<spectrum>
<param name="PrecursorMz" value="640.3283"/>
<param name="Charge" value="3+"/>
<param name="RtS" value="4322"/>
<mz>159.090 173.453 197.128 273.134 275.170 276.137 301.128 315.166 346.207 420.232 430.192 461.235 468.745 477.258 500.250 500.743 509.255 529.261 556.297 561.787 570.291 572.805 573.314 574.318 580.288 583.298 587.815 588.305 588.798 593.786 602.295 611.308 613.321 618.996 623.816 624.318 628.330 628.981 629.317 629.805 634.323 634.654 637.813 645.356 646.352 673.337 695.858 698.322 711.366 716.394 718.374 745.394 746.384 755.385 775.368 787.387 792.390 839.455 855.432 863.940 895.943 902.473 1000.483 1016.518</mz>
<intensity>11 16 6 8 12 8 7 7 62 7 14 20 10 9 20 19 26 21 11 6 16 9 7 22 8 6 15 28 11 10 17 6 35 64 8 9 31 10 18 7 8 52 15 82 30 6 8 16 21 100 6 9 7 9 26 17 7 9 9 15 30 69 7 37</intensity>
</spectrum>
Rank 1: KGEDVVM[Oxidation]KNWAAIDAGAK (confidence 99%)
Modifications: oxidation on M7 | Theoretical neutral mass: 1917.9618 Da | Precursor mass error: +0.6 ppm | Intensity explained: 73% | Cleavages seen: 14 of 17 | Neutral mass: 1917.963 Da | Residues whose order the peaks leave open: G2-E3, G16-K18
Peak identities:
* 275.170 = y3+
* 346.207 = y4+
* 461.235 = y5+
* 574.318 = y6+
* 645.356 = y7+
* 716.394 = y8+
* 902.473 = y9+
* 1016.518 = y10+
* 572.805 = y11++
* 695.858 = y13++
* 745.394 = y14++
* 895.943 = y17++
* 315.166 = b3+
* 430.192 = b4+
* 529.261 = b5+
* 628.330 = b6+
* 775.368 = b7+
* 509.255 = b9++
* 602.295 = b10++
* 637.813 = b11++
* 673.337 = b12++
* 787.387 = b14++
* 863.940 = y17-CH4SO++
* 611.308 = b6-NH3+
* 711.366 = b7-CH4SO+
* 1000.483 = b9-NH3+
* 500.250 = b9-H2O++
* 500.743 = b9-NH3++
* 593.786 = b10-NH3++
* 618.996 = prec-CH4SO+++
* 634.323 = prec-H2O+++
* 634.654 = prec-NH3+++
* 273.134 = int. NW-CO
* 276.137 = int. M[Oxidation]K
* 301.128 = int. NW
* 159.090 = imm(W)

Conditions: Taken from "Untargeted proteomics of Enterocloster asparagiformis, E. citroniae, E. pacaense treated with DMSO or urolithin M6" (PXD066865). Anaerobic cultures treated 4 h with 50 µM urolithin M6 or DMSO; cells pelleted, PBS-washed, sonicated in Tris/NaCl lysis buffer with protease inhibitors; soluble proteins analysed by untargeted LC-MS/MS on an Orbitrap Fusion. Recorded for this sample: material: cell lysate; treatment: vehicle (DMSO); time: 4 h. Enzymatic digestion was performed using trypsin. Spectrometer: Orbitrap Fusion.